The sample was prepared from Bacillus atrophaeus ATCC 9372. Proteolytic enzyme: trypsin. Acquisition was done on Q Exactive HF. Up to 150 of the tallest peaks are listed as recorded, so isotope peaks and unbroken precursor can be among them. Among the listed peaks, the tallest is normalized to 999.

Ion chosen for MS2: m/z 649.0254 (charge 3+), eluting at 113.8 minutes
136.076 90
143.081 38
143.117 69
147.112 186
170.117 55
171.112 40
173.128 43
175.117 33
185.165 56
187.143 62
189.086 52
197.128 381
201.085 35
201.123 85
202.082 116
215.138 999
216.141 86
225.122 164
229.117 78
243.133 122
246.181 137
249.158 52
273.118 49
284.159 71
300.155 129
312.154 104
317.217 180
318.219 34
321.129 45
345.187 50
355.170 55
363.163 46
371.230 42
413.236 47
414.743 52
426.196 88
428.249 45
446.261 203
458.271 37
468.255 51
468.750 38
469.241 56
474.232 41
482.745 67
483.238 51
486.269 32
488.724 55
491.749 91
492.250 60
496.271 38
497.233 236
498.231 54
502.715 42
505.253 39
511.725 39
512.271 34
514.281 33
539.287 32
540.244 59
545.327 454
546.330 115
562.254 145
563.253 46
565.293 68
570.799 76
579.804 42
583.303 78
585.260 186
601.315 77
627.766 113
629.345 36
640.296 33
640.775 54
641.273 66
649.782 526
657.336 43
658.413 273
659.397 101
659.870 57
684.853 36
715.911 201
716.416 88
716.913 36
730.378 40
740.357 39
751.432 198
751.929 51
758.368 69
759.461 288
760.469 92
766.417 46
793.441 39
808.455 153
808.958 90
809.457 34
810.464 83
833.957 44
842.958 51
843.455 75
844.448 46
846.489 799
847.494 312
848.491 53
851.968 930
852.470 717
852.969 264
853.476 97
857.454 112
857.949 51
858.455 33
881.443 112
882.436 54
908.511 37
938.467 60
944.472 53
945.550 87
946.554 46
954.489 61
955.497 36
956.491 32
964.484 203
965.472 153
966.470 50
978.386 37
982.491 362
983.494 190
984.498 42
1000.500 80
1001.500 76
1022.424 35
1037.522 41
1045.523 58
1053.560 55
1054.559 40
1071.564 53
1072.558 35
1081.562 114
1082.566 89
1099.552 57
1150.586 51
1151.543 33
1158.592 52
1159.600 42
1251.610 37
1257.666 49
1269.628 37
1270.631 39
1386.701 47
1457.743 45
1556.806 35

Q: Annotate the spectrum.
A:
147.112  y1
246.181  y2
317.217  y3
446.261  y4
545.327  y5
658.413  y6
759.461  y7
846.489  y8
945.550  y9
715.911  y13^2
751.432  y14^2
808.455  y15^2
851.968  y16^2
908.511  y17^2
243.133  b2
1000.500  b9
428.249  y4-H2O
371.230  y7-H2O^2
414.743  y8-H2O^2
842.958  y16-H2O^2
843.455  y16-NH3^2
225.122  b2-H2O
312.154  b3-H2O
426.196  b4-H2O
497.233  b5-H2O
766.417  b7-H2O
881.443  b8-H2O
882.436  b8-NH3
982.491  b9-H2O
491.749  b9-H2O^2
1081.562  b10-H2O
1269.628  b12-H2O
1270.631  b12-NH3
215.138  a2
143.117  int AV-CO
171.112  int AV
173.128  int IS-CO
189.086  int ST
201.085  int EA
201.123  int IS
202.082  int SN
229.117  int VE
273.118  int SNA
300.155  int VEA
413.236  int IVEA
486.269  int LRDT
216.141  a2 isotope
318.219  y3 isotope
492.250  b9-H2O^2 isotope
546.330  y5 isotope
716.416  y13^2 isotope
716.913  y13^2 2nd isotope
751.929  y14^2 isotope
760.469  y7 isotope
808.958  y15^2 isotope
809.457  y15^2 2nd isotope
847.494  y8 isotope
848.491  y8 2nd isotope
852.470  y16^2 isotope
852.969  y16^2 2nd isotope
853.476  y16^2 3rd isotope
946.554  y9 isotope
983.494  b9-H2O isotope
984.498  b9-H2O 2nd isotope
1001.500  b9 isotope
1082.566  b10-H2O isotope

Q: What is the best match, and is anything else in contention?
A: EISNALRDTVSTIVEAVK, probability 99%

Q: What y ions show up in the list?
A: y1, y2, y3, y4, y5, y6, y7, y8, y9, y13, y14, y15, y16 and y17.

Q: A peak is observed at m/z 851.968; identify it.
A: The ion y16^2 accounts for m/z 851.968: the last 16 residues (SNALRDTVSTIVEAVK), charge 2+.

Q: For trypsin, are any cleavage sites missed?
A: Number missed: 1, directly after R7.

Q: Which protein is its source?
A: Cell shape-determining protein MreB (mreB, A0ABN3ZG78), residues 248 to 265.